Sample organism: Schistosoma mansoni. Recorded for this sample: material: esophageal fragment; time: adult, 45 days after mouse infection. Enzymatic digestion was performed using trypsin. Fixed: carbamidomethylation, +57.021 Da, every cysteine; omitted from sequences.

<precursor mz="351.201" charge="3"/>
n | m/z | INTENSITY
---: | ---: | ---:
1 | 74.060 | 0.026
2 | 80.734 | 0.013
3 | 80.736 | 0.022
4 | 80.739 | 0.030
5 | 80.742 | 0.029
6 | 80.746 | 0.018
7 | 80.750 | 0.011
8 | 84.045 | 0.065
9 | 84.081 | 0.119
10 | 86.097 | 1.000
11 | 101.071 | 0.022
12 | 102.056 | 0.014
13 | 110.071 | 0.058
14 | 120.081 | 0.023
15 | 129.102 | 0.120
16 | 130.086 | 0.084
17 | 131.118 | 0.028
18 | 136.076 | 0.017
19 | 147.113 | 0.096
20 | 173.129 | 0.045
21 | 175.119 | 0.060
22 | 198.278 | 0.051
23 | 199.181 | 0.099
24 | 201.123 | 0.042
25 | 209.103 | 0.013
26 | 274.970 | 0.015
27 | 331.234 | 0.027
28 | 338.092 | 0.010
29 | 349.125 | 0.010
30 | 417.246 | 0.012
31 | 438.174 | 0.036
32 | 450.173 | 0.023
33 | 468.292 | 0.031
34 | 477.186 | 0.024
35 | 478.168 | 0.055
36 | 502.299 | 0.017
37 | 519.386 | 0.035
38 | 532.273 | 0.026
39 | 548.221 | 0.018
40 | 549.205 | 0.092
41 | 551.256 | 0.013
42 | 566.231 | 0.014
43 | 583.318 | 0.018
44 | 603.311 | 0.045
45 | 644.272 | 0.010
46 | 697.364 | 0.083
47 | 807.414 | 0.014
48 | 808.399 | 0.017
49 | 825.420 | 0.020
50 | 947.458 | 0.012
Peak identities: 147.113: y1+, 74.060: y1++, 331.234: y3+, 468.292: y4+, 583.318: y5+, 697.364: y6+, 825.420: y7+, 129.102: y1-H2O+, 130.086: y1-NH3+, 807.414: y7-H2O+, 808.399: y7-NH3+, 199.181: a2+, 209.103: internal HA, 438.174: internal NDHA, 84.045: imm Q-NH3, 84.081: imm K-NH3, 86.097: imm L/I, 101.071: imm Q, 110.071: imm H
Rank 1: IIQNDHALK (99%)
Molecular formula: C46H78N14O14
Source protein: Uncharacterized protein (A0A5K4F4Q6)
Protein positions: 92-100
Precursor neutral mass: 1050.581 Da